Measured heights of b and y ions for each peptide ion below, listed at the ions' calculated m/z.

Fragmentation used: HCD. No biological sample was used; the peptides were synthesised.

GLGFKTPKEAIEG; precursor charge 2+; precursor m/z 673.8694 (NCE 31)
171.113 : 705 [b(2)]
205.082 : 568 [y(2)]
228.134 : 627 [b(3)]
318.166 : 294 [y(3)]
375.203 : 294 [b(4)]
389.203 : 78 [y(4)]
479.771 : 215 [b(9)++]
486.772 : 235 [y(9)++]
503.298 : 235 [b(5)]
515.290 : 862 [b(10)++]
560.306 : 137 [y(10)++]
571.832 : 392 [b(11)++]
588.817 : 196 [y(11)++]
604.345 : 685 [b(6)]
636.353 : 470 [b(12)++]
645.359 : 118 [y(12)++]
646.341 : 98 [y(6)]
743.393 : 607 [y(7)]
844.441 : 823 [y(8)]
958.536 : 255 [b(9)]
972.536 : 999 [y(9)]
1029.573 : 372 [b(10)]
1142.657 : 313 [b(11)]
1176.626 : 118 [y(11)]

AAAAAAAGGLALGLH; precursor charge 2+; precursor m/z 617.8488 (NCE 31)
143.081 : 230 [b(2)]
156.077 : 999 [y(1)]
214.119 : 559 [b(3)]
269.161 : 70 [y(2)]
285.156 : 529 [b(4)]
326.182 : 230 [y(3)]
356.193 : 460 [b(5)]
427.230 : 320 [b(6)]
439.266 : 140 [y(4)]
498.267 : 70 [b(7)]
510.303 : 140 [y(5)]
612.310 : 40 [b(9)]
623.388 : 30 [y(6)]
680.409 : 130 [y(7)]
737.430 : 390 [y(8)]
796.431 : 50 [b(11)]
808.468 : 390 [y(9)]
879.505 : 320 [y(10)]
909.515 : 20 [b(12)]
950.542 : 200 [y(11)]
1021.579 : 70 [y(12)]
1092.616 : 20 [y(13)]

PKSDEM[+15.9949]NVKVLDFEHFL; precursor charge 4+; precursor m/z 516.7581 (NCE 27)
132.102 : 184 [y(1)]
214.611 : 122 [b(4)++]
226.155 : 285 [b(2)]
279.132 : 61 [b(5)++]
279.170 : 489 [y(2)]
313.187 : 41 [b(3)]
346.674 : 530 [y(5)++]
349.171 : 41 [b(9)+++]
352.650 : 245 [b(6)++]
382.194 : 204 [b(10)+++]
404.187 : 122 [y(6)++]
409.671 : 163 [b(7)++]
416.229 : 469 [y(3)]
419.888 : 204 [b(11)+++]
428.214 : 306 [b(4)]
458.231 : 673 [b(12)+++]
459.205 : 122 [b(8)++]
460.729 : 102 [y(7)++]
503.259 : 102 [y(12)+++]
507.254 : 20 [b(13)+++]
510.263 : 20 [y(8)++]
523.253 : 428 [b(9)++]
545.272 : 673 [y(4)]
546.273 : 224 [y(13)+++]
550.268 : 41 [b(14)+++]
557.257 : 184 [b(5)]
572.787 : 999 [b(10)++]
574.311 : 347 [y(9)++]
595.954 : 836 [b(15)+++]
613.626 : 41 [y(15)+++]
623.845 : 245 [y(10)++]
629.329 : 326 [b(11)++]
644.977 : 143 [b(16)+++]
656.324 : 204 [y(16)+++]
680.867 : 428 [y(11)++]
686.842 : 714 [b(12)++]
692.340 : 754 [y(5)]
704.292 : 61 [b(6)]
754.384 : 82 [y(12)++]
760.377 : 102 [b(13)++]
807.367 : 775 [y(6)]
818.335 : 82 [b(7)]
824.898 : 367 [b(14)++]
893.427 : 41 [b(15)++]
917.403 : 245 [b(8)]
920.451 : 245 [y(7)]
1019.520 : 102 [y(8)]
1045.498 : 20 [b(9)]

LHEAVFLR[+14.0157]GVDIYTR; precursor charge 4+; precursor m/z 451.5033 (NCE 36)
175.119 : 350 [y(1)]
220.119 : 40 [y(3)++]
226.119 : 10 [b(4)++]
251.150 : 849 [b(2)]
276.167 : 679 [y(2)]
380.193 : 480 [b(3)]
439.230 : 999 [y(3)]
451.230 : 310 [b(4)]
497.277 : 40 [y(8)++]
519.298 : 30 [b(9)++]
550.298 : 100 [b(5)]
552.314 : 140 [y(4)]
553.819 : 160 [y(9)++]
626.346 : 90 [b(11)++]
627.354 : 200 [y(10)++]
667.341 : 40 [y(5)]
697.367 : 10 [b(6)]
823.431 : 50 [y(7)]
1251.684 : 10 [b(11)]

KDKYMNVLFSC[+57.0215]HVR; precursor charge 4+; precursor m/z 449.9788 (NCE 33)
175.119 : 649 [y(1)]
206.127 : 140 [y(3)++]
244.129 : 110 [b(2)]
274.187 : 350 [y(2)]
286.142 : 170 [y(4)++]
306.825 : 20 [y(7)+++]
329.658 : 430 [y(5)++]
333.668 : 20 [b(5)++]
372.224 : 50 [b(3)]
390.689 : 20 [b(6)++]
403.192 : 999 [y(6)++]
411.246 : 490 [y(3)]
440.223 : 80 [b(7)++]
459.734 : 569 [y(7)++]
496.765 : 30 [b(8)++]
509.269 : 120 [y(8)++]
518.595 : 20 [y(12)+++]
535.287 : 90 [b(4)]
556.938 : 40 [y(13)+++]
566.290 : 60 [y(9)++]
571.277 : 370 [y(4)]
631.810 : 20 [y(10)++]
658.309 : 999 [y(5)]
666.328 : 60 [b(5)]
713.342 : 20 [y(11)++]
780.371 : 50 [b(6)]
805.377 : 559 [y(6)]
879.439 : 30 [b(7)]
918.461 : 170 [y(7)]
1017.530 : 20 [y(8)]

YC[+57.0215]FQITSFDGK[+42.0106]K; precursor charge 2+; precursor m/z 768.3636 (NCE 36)
147.113 : 130 [y(1)]
317.218 : 280 [y(2)]
324.101 : 999 [b(2)]
374.240 : 839 [y(3)]
471.170 : 140 [b(3)]
489.267 : 330 [y(4)]
599.228 : 60 [b(4)]
636.335 : 300 [y(5)]
723.367 : 480 [y(6)]
824.415 : 859 [y(7)]
937.499 : 519 [y(8)]
1065.557 : 110 [y(9)]
1212.626 : 260 [y(10)]
1372.657 : 10 [y(11)]

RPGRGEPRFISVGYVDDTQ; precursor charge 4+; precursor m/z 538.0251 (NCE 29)
147.076 : 340 [y(1)]
248.124 : 80 [y(2)]
327.178 : 70 [b(6)++]
451.590 : 20 [b(12)+++]
470.597 : 60 [b(13)+++]
524.951 : 310 [b(14)+++]
557.974 : 180 [b(15)+++]
596.316 : 410 [b(16)+++]
634.659 : 999 [b(17)+++]
653.348 : 60 [b(6)]
668.341 : 220 [b(18)+++]
705.392 : 50 [b(13)++]
786.923 : 120 [b(14)++]
836.458 : 20 [b(15)++]
893.971 : 30 [b(16)++]
951.484 : 40 [b(17)++]

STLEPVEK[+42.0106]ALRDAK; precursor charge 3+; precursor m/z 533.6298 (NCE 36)
147.113 : 140 [y(1)]
189.087 : 230 [b(2)]
218.150 : 340 [y(2)]
302.171 : 40 [b(3)]
333.177 : 30 [y(3)]
422.256 : 50 [y(7)++]
431.214 : 10 [b(4)]
486.777 : 110 [y(8)++]
489.278 : 90 [y(4)]
536.311 : 110 [y(9)++]
584.838 : 999 [y(10)++]
602.362 : 120 [y(5)]
649.359 : 90 [y(11)++]
673.399 : 310 [y(6)]
705.901 : 60 [y(12)++]
843.505 : 290 [y(7)]
972.547 : 629 [y(8)]
1071.616 : 200 [y(9)]
1168.668 : 230 [y(10)]